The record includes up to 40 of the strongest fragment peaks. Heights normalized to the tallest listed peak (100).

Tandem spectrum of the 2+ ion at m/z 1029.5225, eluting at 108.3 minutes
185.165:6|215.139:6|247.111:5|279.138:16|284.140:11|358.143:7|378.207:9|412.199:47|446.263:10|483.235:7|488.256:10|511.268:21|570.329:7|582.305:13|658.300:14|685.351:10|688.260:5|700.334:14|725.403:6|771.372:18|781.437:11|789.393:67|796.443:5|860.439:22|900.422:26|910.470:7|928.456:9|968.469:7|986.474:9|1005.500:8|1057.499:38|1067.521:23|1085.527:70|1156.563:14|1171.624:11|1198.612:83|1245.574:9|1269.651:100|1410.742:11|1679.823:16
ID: IVEGWDAEKGIAPWQVM(+15.99)L (probable, 90%)
Mods: oxidation on M17
Elemental formula: C95H144N22O27S
Calculated mass: 2057.0292 Da
Precursor error: +0.6 ppm
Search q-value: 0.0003
Source protein: Prothrombin (F2, P19221)
Protein positions: 361-378
Taxon: Mus musculus
Peaks accounted for: a2+ = 185.165, y2-CH4SO+ = 215.139, int VM(+15.99) = 247.111, y2+ = 279.138, int PW = 284.140, y3+ = 378.207, int PWQ = 412.199, int APWQ = 483.235, y4-H2O+ = 488.256, int PWQV = 511.268, int PWQVM(+15.99) = 658.300, b6+ = 700.334, y6-CH4SO+ = 725.403, b7+ = 771.372, y6+ = 789.393, y7-CH4SO+ = 796.443, y7+ = 860.439, b8+ = 900.422, b10-H2O+ = 1067.521, b10+ = 1085.527, b11+ = 1198.612, b12+ = 1269.651

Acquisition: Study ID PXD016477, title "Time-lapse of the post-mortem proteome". The sample analysed here came from Mus musculus. Conditions of this sample: strain: CBB6F1; material: mandible (dentary); genotype: wild type; treatment: post-mortem at 21 °C; time: 24 h post-mortem. Digested with trypsin. Spectrometer: Q Exactive.